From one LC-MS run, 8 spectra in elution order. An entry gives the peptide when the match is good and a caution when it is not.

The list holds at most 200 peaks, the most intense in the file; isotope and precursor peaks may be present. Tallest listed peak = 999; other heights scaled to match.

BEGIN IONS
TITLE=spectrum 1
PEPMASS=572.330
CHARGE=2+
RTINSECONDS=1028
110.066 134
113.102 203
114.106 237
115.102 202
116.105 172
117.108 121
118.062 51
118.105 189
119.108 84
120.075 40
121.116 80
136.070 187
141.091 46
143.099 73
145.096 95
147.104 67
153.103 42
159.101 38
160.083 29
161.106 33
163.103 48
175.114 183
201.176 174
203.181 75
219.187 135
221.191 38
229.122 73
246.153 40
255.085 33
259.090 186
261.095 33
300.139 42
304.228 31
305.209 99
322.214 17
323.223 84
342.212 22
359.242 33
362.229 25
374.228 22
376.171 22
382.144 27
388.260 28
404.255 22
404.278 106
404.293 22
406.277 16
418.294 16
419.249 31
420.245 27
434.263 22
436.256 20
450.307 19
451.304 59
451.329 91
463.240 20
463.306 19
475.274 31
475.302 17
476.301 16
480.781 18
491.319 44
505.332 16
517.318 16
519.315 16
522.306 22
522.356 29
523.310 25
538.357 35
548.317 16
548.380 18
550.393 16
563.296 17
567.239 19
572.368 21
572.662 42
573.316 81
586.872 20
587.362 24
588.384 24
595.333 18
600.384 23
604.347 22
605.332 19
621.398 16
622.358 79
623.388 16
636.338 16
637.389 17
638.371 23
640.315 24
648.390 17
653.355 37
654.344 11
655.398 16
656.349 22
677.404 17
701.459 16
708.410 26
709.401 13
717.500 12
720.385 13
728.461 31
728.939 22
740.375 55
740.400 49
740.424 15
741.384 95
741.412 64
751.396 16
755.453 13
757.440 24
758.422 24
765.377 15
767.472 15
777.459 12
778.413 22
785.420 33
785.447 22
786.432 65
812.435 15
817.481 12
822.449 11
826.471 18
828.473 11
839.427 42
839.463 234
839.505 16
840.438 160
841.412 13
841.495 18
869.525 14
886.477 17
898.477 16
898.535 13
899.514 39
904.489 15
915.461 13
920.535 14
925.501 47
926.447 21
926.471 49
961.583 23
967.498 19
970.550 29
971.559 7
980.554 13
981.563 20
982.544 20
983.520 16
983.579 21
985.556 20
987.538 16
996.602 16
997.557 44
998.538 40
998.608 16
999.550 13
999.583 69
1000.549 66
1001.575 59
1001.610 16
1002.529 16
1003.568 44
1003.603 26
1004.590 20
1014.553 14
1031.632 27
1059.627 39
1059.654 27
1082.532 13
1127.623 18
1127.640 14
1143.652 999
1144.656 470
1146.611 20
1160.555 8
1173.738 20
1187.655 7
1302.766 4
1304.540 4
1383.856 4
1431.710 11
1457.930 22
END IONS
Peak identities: 1143.652 p+, 1144.656 p+ iso1, 114.106 reporter ion, 113.102 reporter ion, 115.102 reporter ion, 118.105 reporter ion, 116.105 reporter ion, 117.108 reporter ion, 404.278 b1+, 119.108 reporter ion, 121.116 reporter ion, 622.358 b3+, 740.375 y6+, 491.319 b2+, 246.153 y2+, 653.355 y5+, 785.420 b4+, 359.242 y3+, 522.306 y4+, 604.347 b3-H2O+, 342.212 y3-NH3+
Best candidate: [+304.2054]-VSMYIAR (strong)
Monoisotopic mass: 1142.6425 Da; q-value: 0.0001; Precursor neutral mass: 1142.645 Da

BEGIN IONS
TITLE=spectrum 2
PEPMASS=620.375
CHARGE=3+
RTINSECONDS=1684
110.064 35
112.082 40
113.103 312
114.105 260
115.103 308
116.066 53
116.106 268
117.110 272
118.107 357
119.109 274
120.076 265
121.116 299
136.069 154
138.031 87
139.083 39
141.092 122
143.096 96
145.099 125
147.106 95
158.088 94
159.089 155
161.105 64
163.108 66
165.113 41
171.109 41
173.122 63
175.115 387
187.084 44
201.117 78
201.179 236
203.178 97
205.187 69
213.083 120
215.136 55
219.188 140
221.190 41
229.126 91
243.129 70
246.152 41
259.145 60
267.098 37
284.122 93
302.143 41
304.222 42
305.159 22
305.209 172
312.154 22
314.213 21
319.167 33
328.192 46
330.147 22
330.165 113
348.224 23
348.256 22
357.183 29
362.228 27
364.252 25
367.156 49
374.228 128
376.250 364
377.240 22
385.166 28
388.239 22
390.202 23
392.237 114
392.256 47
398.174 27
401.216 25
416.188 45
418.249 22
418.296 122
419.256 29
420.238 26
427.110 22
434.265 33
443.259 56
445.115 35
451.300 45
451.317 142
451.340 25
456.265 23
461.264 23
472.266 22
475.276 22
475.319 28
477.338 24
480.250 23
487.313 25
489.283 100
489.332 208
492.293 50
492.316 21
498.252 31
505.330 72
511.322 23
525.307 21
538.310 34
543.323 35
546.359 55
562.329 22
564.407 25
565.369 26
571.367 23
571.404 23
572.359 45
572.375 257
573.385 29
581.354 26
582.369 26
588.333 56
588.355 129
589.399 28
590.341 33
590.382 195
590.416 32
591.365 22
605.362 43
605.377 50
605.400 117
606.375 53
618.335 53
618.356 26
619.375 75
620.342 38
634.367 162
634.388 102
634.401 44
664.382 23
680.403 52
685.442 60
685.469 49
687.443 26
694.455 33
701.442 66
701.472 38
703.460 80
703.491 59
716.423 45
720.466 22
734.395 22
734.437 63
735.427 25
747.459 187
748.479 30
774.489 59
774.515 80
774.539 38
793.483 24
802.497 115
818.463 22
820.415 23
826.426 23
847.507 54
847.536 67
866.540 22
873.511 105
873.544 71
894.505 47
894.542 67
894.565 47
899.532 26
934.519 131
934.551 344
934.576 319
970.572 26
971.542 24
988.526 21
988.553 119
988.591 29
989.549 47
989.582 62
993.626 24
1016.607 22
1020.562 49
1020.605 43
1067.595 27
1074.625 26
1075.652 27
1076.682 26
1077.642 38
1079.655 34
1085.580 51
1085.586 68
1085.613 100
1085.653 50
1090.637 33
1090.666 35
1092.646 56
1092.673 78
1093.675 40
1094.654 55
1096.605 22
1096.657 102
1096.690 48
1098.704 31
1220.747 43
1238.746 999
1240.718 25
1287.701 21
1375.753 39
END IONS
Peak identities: 118.107 reporter ion, 113.103 reporter ion, 115.103 reporter ion, 121.116 reporter ion, 119.109 reporter ion, 117.110 reporter ion, 116.106 reporter ion, 114.105 reporter ion, 747.459 b4+, 634.367 b3+, 451.317 y1+, 418.296 b1+, 873.511 b6-H2O+, 505.330 b2+, 606.375 a3+, 328.192 y3++, 434.265 y5++, 487.313 b2-H2O+, 477.338 a2+
Best candidate: [+304.2054]-ISEIGSTIVM[+15.9949]GK[+304.2054] (weak)
Precursor neutral mass: 1858.103 Da

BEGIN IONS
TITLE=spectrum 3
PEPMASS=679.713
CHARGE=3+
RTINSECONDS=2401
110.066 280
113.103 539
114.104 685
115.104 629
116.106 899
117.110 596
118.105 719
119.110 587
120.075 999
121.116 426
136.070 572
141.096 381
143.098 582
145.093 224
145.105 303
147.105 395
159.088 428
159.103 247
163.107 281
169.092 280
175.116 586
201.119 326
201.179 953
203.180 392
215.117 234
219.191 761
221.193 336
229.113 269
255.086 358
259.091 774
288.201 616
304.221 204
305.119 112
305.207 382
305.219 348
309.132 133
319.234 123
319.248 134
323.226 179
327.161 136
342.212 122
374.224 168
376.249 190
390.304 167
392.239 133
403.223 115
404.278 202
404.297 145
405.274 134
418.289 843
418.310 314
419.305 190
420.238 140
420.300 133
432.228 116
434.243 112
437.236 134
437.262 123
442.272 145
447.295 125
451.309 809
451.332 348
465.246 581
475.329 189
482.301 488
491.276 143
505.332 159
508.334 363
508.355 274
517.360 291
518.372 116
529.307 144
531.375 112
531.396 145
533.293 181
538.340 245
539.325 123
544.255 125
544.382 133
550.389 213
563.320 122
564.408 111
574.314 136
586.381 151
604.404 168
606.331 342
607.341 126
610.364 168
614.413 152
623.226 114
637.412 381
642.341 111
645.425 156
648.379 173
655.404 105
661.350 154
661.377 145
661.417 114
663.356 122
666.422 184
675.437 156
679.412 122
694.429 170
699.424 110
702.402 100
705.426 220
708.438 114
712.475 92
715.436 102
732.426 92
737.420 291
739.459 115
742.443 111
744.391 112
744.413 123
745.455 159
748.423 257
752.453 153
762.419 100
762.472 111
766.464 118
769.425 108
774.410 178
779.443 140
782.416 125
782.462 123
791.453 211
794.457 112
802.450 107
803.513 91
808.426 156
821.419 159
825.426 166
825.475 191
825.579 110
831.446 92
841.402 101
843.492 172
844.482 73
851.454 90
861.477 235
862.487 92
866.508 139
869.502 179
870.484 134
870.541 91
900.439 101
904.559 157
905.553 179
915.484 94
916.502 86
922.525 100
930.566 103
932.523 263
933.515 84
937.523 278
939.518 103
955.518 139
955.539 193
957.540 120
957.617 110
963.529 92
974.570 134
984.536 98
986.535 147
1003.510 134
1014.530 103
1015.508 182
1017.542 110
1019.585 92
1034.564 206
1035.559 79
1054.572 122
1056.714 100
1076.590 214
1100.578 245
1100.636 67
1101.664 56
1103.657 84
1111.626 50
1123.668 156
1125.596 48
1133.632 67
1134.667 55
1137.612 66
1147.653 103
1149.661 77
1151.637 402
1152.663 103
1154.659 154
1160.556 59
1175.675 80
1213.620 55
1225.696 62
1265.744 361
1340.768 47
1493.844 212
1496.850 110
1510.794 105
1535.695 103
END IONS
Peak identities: 116.106 reporter ion, 418.289 b1+, 118.105 reporter ion, 114.104 reporter ion, 115.104 reporter ion, 288.201 y2+, 117.110 reporter ion, 119.110 reporter ion, 175.116 y1+, 113.103 reporter ion, 121.116 reporter ion, 517.360 b2+, 1076.590 y9+, 791.453 y6+, 774.410 y6-NH3+, 604.404 b3+, 390.304 a1+, 675.437 b4+, 586.381 b3-H2O+, 574.314 y10++, 762.472 b5+, 1133.632 b9+
Best candidate: [+304.2054]-IVSASQAGDIQFLDIR (strong)
Monoisotopic mass: 2036.1209 Da; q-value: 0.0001; Precursor neutral mass: 2036.117 Da

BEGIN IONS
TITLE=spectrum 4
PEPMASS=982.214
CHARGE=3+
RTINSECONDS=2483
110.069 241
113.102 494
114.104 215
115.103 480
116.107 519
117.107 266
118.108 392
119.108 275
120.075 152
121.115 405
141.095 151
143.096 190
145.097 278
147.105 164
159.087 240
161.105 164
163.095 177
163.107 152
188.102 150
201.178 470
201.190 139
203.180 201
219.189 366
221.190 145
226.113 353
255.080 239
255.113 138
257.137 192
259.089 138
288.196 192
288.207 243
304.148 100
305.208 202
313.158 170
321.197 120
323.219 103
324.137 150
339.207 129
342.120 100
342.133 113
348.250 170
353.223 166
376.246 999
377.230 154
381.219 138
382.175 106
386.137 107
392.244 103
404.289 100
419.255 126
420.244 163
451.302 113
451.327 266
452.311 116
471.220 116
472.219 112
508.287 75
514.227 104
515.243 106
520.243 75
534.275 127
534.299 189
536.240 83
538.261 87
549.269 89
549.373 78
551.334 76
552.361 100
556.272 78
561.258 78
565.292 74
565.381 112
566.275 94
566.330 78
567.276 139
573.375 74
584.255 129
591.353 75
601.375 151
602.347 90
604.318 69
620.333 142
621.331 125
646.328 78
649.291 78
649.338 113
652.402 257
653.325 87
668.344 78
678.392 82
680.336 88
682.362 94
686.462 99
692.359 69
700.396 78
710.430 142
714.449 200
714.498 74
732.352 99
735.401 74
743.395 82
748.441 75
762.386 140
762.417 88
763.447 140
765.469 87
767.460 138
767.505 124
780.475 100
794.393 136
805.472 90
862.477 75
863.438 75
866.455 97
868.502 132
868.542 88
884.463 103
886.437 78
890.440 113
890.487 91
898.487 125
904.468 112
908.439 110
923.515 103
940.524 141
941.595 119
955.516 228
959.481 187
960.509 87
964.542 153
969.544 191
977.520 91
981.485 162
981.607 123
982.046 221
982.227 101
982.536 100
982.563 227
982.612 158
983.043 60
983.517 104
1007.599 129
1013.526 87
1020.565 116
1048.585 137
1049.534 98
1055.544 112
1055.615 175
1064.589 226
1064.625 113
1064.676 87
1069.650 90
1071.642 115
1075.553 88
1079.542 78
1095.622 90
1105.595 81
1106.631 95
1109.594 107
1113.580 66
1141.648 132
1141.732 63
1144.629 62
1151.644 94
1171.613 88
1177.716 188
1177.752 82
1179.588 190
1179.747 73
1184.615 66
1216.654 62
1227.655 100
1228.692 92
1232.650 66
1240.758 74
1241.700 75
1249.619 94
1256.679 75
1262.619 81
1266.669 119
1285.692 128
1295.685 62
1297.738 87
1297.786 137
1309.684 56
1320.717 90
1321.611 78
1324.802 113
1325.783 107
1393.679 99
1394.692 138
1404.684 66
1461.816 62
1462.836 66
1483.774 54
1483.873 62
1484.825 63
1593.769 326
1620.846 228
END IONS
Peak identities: 376.246 b1+, 116.107 reporter ion, 113.102 reporter ion, 115.103 reporter ion, 121.115 reporter ion, 118.108 reporter ion, 119.108 reporter ion, 117.107 reporter ion, 451.327 y1+, 652.402 y3+, 110.069 imm(H), 1620.846 b11+, 1064.589 y7+, 114.104 reporter ion, 714.449 b4+, 348.250 a1+, 601.375 b3+, 940.524 b6+, 1007.599 y6+, 923.515 b6-NH3+, 884.463 b12++, 1227.655 y18-H2O++, 1151.644 b8-NH3+, 960.509 b14-H2O++, 573.375 a3+, 1461.816 y10+, 1483.774 b10+
Best candidate: [+304.2054]-APQLPEDIEWHFIGNLQSNK[+304.2054] (strong)
Monoisotopic mass: 2943.5704 Da; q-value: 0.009; Precursor neutral mass: 2943.620 Da

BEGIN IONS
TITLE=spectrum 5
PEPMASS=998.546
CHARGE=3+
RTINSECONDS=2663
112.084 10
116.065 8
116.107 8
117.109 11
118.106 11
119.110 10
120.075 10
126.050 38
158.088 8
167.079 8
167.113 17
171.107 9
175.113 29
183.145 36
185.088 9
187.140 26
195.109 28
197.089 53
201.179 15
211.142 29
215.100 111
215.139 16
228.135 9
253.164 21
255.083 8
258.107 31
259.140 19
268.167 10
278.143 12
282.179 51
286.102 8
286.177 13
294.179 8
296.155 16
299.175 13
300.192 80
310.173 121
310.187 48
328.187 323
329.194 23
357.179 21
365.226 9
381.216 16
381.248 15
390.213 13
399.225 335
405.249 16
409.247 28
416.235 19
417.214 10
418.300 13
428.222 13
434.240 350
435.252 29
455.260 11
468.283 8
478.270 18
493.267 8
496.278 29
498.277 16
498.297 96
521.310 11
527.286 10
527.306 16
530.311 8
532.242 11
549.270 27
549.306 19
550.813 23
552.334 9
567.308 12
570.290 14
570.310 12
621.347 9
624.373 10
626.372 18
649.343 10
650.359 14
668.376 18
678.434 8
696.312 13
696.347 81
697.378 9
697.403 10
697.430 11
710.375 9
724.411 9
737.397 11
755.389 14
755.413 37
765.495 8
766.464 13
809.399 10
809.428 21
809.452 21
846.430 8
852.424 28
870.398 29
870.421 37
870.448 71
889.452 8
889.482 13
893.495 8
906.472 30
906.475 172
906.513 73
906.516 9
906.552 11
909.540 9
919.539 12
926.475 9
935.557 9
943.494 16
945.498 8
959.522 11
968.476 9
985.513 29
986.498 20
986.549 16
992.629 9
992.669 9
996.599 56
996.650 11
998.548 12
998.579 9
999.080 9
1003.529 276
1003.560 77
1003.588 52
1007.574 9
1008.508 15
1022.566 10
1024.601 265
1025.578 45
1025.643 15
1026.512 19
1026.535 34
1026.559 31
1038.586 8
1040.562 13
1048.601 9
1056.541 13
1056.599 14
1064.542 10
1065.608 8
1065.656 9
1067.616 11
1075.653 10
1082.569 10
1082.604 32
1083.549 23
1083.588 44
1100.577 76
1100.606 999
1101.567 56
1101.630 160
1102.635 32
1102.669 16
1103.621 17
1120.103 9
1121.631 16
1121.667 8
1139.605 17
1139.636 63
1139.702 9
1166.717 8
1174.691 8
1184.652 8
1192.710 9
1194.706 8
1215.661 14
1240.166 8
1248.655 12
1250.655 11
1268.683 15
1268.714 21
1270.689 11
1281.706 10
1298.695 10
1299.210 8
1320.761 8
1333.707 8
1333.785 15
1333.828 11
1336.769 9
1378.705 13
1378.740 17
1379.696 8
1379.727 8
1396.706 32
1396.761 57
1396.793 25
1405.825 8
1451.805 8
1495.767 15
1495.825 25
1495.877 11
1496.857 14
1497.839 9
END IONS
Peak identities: 434.240 y4+, 399.225 b4+, 328.187 b3+, 1003.529 y9+, 1024.601 b9+, 310.173 b3-H2O+, 215.100 b2+, 498.297 b5+, 696.347 y6+, 300.192 a3+, 1100.577 y10+, 197.089 b2-H2O+, 906.472 y8+, 496.278 internal PPTLS, 985.513 y19++, 409.247 internal PPTL, 549.270 y5+, 1083.549 y10-NH3+, 357.179 internal VQE, 809.428 y7+, 986.498 y9-NH3+, 259.140 y2-NH3+, 416.235 y4-H2O+, 1103.621 b10-H2O+, 1121.631 b10+, 381.216 b4-H2O+, 405.249 internal PPPI, 755.389 b7+, 286.177 internal TIA, 299.175 internal AVQ, 1248.655 y23++, 117.109 reporter ion, 118.106 reporter ion, 532.242 y5-NH3+, 737.397 b7-H2O+, 268.167 internal TIA-H2O, 417.214 y4-NH3+, 1082.569 y10-H2O+, 119.110 reporter ion, 1007.574 b9-NH3+, 1120.103 y21++, 116.107 reporter ion, 889.452 y8-NH3+, 493.267 y9-H2O++, 1333.707 y25++
Best candidate: [+42.0106]-ATIAVQEIRPPTLSATSDPPPIFDGTTR (strong)
Monoisotopic mass: 2992.5506 Da; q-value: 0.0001; Precursor neutral mass: 2992.616 Da

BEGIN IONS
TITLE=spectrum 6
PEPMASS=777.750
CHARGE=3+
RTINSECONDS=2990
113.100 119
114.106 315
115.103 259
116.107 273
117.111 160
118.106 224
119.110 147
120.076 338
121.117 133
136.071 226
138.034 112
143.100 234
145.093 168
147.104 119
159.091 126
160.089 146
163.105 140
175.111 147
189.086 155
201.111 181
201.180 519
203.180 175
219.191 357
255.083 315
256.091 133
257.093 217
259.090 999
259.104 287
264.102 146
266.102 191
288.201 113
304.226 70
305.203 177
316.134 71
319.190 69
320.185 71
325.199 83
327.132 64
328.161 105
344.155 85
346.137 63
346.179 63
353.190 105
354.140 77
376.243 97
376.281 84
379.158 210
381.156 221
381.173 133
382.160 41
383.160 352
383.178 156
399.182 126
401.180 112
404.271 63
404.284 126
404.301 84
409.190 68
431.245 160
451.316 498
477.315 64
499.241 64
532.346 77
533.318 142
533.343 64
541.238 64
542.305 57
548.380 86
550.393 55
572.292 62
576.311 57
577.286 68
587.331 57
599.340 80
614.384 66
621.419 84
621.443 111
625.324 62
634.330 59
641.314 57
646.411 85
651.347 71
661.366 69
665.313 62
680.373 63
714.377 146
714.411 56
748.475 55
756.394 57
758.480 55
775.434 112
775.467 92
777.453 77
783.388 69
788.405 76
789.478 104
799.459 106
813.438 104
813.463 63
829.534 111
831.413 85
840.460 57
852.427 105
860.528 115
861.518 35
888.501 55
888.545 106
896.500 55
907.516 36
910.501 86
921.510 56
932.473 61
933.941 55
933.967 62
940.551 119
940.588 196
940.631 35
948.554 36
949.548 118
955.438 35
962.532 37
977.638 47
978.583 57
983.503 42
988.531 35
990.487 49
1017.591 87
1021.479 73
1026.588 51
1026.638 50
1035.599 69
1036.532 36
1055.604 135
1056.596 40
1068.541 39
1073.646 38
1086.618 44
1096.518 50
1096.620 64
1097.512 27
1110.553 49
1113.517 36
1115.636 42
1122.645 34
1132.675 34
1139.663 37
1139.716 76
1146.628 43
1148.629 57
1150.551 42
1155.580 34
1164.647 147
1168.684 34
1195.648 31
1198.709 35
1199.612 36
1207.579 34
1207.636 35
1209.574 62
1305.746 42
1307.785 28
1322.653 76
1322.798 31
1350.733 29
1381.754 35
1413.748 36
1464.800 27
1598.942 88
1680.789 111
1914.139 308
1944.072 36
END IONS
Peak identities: none
Best candidate: unknown
Precursor neutral mass: 2330.228 Da

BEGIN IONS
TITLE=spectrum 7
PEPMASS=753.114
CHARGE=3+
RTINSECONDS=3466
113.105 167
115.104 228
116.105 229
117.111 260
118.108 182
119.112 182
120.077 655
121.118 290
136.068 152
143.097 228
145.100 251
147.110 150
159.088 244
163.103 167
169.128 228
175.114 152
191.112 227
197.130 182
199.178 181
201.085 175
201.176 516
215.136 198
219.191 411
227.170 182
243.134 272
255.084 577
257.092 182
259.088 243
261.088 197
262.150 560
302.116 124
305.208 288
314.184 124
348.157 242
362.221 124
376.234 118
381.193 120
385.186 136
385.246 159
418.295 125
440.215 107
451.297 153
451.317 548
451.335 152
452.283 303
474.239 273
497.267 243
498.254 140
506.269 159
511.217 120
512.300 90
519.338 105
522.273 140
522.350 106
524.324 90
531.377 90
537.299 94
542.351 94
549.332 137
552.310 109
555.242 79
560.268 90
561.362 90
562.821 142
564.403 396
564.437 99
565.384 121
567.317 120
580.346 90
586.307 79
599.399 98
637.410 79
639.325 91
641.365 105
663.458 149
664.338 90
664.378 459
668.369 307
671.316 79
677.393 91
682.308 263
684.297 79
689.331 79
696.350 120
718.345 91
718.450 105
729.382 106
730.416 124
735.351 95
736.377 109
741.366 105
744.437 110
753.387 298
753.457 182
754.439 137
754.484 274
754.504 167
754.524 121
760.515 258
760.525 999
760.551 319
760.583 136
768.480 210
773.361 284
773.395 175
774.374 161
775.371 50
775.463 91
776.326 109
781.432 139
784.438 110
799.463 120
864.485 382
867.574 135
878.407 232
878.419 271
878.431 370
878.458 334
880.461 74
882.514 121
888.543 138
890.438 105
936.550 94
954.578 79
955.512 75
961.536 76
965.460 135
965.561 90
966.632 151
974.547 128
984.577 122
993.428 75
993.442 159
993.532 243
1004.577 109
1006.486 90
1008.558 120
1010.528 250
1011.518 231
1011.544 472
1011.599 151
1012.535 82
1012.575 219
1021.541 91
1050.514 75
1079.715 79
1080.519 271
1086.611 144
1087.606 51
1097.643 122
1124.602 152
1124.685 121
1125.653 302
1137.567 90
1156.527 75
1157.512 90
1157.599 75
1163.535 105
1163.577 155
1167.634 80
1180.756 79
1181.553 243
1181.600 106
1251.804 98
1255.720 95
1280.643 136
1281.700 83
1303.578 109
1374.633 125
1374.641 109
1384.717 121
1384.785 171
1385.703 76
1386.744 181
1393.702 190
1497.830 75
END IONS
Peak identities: 760.525 y4+, 451.317 y1+, 564.403 y2+, 864.485 b5-H2O+, 452.283 b1+, 121.118 reporter ion, 117.111 reporter ion, 993.532 b6-H2O+, 1011.518 b6+, 116.105 reporter ion, 115.104 reporter ion, 118.108 reporter ion, 119.112 reporter ion, 113.105 reporter ion, 1124.602 b7+, 663.458 y3+, 781.432 b4+, 730.416 y10-NH3++, 1384.717 b9+
Best candidate: [+304.2054]-FSELTEIMEIPVLK[+304.2054] (very strong)
Monoisotopic mass: 2256.2901 Da; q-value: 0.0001; Precursor neutral mass: 2256.320 Da

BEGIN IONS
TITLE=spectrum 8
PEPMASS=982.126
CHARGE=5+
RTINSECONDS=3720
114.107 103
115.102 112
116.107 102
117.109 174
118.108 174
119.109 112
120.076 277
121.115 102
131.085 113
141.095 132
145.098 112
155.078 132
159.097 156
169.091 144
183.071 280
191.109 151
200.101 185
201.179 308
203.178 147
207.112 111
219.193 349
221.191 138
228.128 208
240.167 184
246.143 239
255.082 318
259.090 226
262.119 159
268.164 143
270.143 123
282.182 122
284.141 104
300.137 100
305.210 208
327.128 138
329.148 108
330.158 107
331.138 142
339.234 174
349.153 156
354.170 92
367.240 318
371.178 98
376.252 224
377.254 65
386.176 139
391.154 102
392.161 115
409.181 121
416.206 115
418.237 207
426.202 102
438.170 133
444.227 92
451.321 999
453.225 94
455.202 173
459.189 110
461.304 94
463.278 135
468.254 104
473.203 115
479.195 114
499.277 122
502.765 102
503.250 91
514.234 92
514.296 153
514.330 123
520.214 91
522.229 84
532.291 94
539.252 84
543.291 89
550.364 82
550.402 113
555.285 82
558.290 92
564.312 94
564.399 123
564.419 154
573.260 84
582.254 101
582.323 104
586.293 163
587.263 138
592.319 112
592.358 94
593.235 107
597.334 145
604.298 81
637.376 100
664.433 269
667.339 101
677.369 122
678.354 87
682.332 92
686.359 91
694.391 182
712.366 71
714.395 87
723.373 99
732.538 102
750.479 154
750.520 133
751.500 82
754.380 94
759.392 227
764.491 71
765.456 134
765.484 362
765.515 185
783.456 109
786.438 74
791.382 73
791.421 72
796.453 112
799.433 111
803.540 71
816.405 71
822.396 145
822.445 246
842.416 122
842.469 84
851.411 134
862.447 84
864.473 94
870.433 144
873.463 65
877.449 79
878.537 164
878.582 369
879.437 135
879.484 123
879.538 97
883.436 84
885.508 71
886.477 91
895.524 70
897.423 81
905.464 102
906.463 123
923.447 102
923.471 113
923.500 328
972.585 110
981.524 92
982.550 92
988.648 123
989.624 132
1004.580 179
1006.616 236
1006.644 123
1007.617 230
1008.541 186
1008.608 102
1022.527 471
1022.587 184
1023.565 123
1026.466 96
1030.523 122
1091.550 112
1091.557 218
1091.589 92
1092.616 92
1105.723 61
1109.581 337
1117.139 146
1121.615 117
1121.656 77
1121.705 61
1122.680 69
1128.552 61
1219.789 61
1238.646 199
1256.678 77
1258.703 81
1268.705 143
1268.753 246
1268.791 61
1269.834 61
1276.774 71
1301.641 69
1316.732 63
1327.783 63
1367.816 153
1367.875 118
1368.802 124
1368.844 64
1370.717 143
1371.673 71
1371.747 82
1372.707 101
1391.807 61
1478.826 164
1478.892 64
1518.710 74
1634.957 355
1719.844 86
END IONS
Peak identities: none
Best candidate: unknown
Precursor neutral mass: 4905.594 Da

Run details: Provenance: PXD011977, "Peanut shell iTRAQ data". The biological source of the sample is Arachis hypogaea. The sample: run type: fraction series; material: shell; extract: high-pH reversed-phase peptide fraction; itraq channels: mixed treatment conditions. The proteins underwent trypsin digestion. Instrument for these spectra: TripleTOF 5600.